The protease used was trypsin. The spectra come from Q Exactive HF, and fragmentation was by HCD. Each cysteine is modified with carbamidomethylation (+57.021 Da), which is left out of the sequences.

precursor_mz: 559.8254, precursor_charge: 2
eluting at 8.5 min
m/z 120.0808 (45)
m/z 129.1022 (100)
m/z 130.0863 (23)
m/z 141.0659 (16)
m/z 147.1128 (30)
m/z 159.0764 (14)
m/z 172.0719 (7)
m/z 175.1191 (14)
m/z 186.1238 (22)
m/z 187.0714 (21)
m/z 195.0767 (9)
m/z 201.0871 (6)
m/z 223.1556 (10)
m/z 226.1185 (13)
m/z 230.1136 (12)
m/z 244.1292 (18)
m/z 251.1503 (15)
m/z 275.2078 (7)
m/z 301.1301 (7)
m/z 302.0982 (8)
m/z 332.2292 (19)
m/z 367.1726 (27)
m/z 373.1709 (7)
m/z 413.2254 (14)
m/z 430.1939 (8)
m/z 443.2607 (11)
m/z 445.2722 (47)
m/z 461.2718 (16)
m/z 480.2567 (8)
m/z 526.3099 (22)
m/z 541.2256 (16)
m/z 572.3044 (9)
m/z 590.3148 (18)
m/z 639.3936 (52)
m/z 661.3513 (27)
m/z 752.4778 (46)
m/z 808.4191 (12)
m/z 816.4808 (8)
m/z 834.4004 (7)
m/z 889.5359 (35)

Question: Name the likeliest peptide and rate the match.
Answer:
* TQHLLIHTR, 99%

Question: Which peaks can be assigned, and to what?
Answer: 175.1191 [y1], 230.1136 [b2], 367.1726 [b3], 413.2254 [y3], 445.2722 [y7²⁺], 480.2567 [b4], 526.3099 [y4], 639.3936 [y5], 752.4778 [y6], 889.5359 [y7]